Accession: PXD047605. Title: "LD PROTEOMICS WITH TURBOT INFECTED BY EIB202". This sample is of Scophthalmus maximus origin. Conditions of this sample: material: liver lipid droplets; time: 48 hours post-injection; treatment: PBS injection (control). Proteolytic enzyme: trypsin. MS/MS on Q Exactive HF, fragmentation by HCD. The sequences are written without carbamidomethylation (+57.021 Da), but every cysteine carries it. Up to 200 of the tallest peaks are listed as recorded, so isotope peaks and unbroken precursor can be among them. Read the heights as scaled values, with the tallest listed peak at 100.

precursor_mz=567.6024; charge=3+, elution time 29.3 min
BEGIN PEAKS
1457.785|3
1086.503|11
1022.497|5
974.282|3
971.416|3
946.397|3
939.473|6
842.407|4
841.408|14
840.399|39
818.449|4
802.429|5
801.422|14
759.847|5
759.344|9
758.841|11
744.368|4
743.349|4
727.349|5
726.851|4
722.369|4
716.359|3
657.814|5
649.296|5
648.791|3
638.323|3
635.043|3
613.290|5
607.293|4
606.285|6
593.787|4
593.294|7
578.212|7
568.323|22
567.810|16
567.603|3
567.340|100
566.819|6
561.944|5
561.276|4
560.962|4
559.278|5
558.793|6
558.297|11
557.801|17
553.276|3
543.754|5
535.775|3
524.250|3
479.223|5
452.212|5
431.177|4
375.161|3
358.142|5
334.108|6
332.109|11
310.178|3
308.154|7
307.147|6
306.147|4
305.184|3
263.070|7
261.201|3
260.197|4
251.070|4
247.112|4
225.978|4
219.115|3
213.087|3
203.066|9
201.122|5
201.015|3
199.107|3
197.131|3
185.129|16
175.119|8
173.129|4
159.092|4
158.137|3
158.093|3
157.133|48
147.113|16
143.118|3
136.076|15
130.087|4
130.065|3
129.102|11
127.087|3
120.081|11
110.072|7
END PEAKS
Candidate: ALSDEVM(ox)VPHSGWEK (almost certain)
Modifications: oxidation on M7
Formula: C74H113N19O25S
Calculated monoisotopic mass: 1699.7876 Da
Mass error: -1.3 ppm
Termini: one end was not made by the enzyme
Order not fixed by the main ion series: A1-L2, S3-D4, S11-E14
Fragment ions:
y1	147.113
y5	606.285
y6	743.349
y7	840.399
y8	939.473
y9	1086.503
y9++	543.754
y10++	593.294
y11++	657.814
y13++	758.841
b2	185.129
y1-H2O	129.102
y1-NH3	130.087
y11-NH3++	649.296
a2	157.133
prec+++	567.603
int. SDE	332.109
int. SDEV	431.177
imm H	110.072
imm W	159.092
a2 isotope	158.137
y5 isotope	607.293
y13++ isotope	759.344
y13++ 2nd isotope	759.847
y7 isotope	841.408
y7 2nd isotope	842.407